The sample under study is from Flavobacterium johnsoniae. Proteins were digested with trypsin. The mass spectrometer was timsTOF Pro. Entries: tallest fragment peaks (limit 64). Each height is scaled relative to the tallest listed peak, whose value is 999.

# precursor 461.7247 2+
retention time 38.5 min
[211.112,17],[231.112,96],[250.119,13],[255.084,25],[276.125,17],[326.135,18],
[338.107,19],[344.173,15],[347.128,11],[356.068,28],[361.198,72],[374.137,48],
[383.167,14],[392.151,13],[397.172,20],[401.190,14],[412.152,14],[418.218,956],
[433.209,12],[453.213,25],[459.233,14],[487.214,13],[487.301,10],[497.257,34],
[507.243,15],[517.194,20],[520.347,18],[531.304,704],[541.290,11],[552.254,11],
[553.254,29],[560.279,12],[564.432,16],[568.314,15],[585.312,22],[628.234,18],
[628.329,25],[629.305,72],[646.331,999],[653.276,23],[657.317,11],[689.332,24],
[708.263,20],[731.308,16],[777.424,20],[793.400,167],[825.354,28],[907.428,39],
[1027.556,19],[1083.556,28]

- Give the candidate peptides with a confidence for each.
  EFDLGWR
Reliability: 99%
Close rivals: none

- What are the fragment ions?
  {"y2": 361.198, "y3": 418.218, "y4": 531.304, "y5": 646.331, "y6": 793.400, "y2-17": 344.173, "y3-17": 401.190, "y5-17": 629.305, "b3-18": 374.137, "b4-18": 487.214, "parent-17(2+)": 453.213, "internal-FDLG": 433.209}

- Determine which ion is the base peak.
  The peak at m/z 646.331 comes from y5, that is, the last 5 residues (DLGWR), charge 1+.

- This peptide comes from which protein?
  Outer membrane protein beta-barrel domain-containing protein (SAMN05444388_10248, A0A1M5ICY0), residues 55 to 61 (shared; other genes: 1).

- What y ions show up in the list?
  y2, y3, y4, y5 and y6.